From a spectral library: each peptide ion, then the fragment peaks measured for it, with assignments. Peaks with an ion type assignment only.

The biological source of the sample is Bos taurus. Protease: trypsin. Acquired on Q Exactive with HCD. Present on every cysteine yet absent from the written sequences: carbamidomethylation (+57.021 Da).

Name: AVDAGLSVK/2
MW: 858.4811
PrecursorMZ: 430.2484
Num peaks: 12
143.118 94 a2
147.113 27 y1
171.113 33 b2
215.138 11 y4-NH3++
244.093 20 internal DAG
246.181 7 y2
258.145 15 a3
286.141 9 b3
333.213 14 y3
503.321 15 y5
574.354 23 y6
689.382 100 y7
Posterior probability: 95%